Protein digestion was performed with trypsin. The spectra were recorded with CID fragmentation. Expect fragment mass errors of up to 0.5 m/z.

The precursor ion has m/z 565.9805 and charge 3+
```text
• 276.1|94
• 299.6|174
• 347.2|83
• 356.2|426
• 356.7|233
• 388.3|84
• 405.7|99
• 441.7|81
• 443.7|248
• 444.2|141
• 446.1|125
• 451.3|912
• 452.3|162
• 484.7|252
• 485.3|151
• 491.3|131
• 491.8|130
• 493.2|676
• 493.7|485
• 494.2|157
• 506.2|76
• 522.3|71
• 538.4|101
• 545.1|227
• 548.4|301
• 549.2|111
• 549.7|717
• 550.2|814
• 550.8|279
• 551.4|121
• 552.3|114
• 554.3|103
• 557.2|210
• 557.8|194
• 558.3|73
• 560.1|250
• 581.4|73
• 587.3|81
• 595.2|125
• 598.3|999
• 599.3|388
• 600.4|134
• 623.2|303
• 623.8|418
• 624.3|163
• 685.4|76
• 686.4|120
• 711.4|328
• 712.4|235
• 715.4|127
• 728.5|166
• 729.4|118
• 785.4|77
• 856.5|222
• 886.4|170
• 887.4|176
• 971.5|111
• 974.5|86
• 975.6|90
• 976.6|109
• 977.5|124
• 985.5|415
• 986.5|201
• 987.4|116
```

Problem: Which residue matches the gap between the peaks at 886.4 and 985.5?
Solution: Measured gap 99.1 versus residue mass 99.1: a match to valine (V).

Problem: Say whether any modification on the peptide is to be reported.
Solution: Yes, the following: a TMTpro tag on the N-terminus, oxidation on M2, oxidation on M8 and a TMTpro tag on K9.

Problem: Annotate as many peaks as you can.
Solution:
* 451.3 = y1
* 598.3 = y2
* 299.6 = y2++
* 711.4 = y3
* 356.2 = y3++
* 405.7 = y4++
* 441.7 = y5++
* 506.2 = y6++
* 686.4 = b3
* 886.4 = b5
* 443.7 = b5++
* 985.5 = b6
* 493.2 = b6++
* 550.2 = b7++
* 623.8 = b8++
* 560.1 = prec-H2O+++
* 986.5 = b6 iso1

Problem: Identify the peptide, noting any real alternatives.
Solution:
#1 (tmtpro)-FM(ox)SEAVIM(ox)K(tmtpro) [99%]

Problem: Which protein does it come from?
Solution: Protein-tyrosine kinase 2-beta (PTK2B, Q14289), residues 471 to 479.

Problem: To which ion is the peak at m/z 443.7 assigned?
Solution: The peak at m/z 443.7 is the ion b5++, which here means the first 5 residues (FMSEA), charge 2+.

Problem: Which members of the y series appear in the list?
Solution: y1, y2, y3, y4, y5 and y6.

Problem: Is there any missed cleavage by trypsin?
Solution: Count: 0.